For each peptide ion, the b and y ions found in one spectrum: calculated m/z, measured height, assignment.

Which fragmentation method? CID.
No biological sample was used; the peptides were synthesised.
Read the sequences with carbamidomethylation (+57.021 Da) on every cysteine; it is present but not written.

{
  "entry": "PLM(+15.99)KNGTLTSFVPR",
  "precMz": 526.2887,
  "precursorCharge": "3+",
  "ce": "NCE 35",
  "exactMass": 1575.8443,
  "data": [[175.1190, 3, "y1+"], [186.1237, 1, "y3++"], [211.1441, 11, "b2+"], [259.6579, 2, "y4++"], [272.1717, 18, "y2+"], [300.6623, 2, "b5++"], [303.1739, 4, "y5++"], [329.1731, 1, "b6++"], [353.6978, 12, "y6++"], [358.1795, 12, "b3+"], [371.2401, 44, "y3+"], [379.6969, 4, "b7++"], [410.2398, 3, "y7++"], [436.2390, 16, "b8++"], [460.7636, 4, "y8++"], [486.7628, 16, "b9++"], [489.2744, 10, "y9++"], [518.3085, 83, "y4+"], [530.2788, 1, "b10++"], [546.2958, 2, "y10++"], [600.3174, 5, "b5+"], [603.8130, 6, "b11++"], [605.3406, 100, "y5+"], [610.3433, 14, "y11++"], [653.3472, 6, "b12++"], [657.3389, 9, "b6+"], [683.8610, 42, "y12++"], [701.8736, 3, "b13++"], [706.3882, 83, "y6+"], [740.4030, 30, "y13++"], [758.3865, 9, "b7+"], [819.4723, 9, "y7+"], [871.4706, 12, "b8+"], [920.5200, 1, "y8+"], [972.5182, 2, "b9+"], [977.5414, 1, "y9+"], [1059.5503, 1, "b10+"], [1091.5844, 1, "y10+"], [1206.6188, 1, "b11+"], [1305.6871, 1, "b12+"]]
}

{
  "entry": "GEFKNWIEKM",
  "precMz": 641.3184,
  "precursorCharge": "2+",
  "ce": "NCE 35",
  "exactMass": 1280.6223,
  "data": [[187.0713, 1, "b2+"], [278.1533, 16, "y2+"], [334.1397, 2, "b3+"], [381.6821, 1, "b6++"], [407.1959, 10, "y3+"], [410.7047, 1, "y6++"], [438.2242, 1, "b7++"], [462.2347, 2, "b4+"], [474.7522, 5, "y7++"], [520.2800, 9, "y4+"], [548.2864, 100, "y8++"], [566.7929, 3, "b9++"], [576.2776, 13, "b5+"], [706.3593, 9, "y5+"], [762.3569, 11, "b6+"], [820.4022, 27, "y6+"], [875.4410, 27, "b7+"], [948.4971, 9, "y7+"], [1004.4836, 37, "b8+"], [1095.5656, 6, "y8+"], [1132.5786, 4, "b9+"], [1224.6082, 1, "y9+"]]
}

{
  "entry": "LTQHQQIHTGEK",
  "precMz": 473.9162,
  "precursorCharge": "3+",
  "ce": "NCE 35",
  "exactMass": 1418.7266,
  "data": [[138.5813, 1, "y2++"], [147.1128, 5, "y1+"], [215.1390, 13, "b2+"], [276.1554, 1, "y2+"], [286.1454, 7, "y5++"], [333.1768, 5, "y3+"], [342.6874, 5, "y6++"], [343.1976, 5, "b3+"], [368.6905, 7, "b6++"], [406.7167, 3, "y7++"], [425.2325, 5, "b7++"], [434.2245, 29, "y4+"], [480.2565, 5, "b4+"], [493.7620, 11, "b8++"], [539.2755, 81, "y9++"], [544.2858, 6, "b9++"], [571.2834, 32, "y5+"], [603.3047, 53, "y10++"], [608.3151, 4, "b5+"], [637.3178, 46, "b11++"], [653.8286, 100, "y11++"], [684.3675, 8, "y6+"], [736.3737, 9, "b6+"], [812.4261, 5, "y7+"], [849.4577, 5, "b7+"], [940.4847, 4, "y8+"], [986.5167, 1, "b8+"], [1077.5436, 1, "y9+"]]
}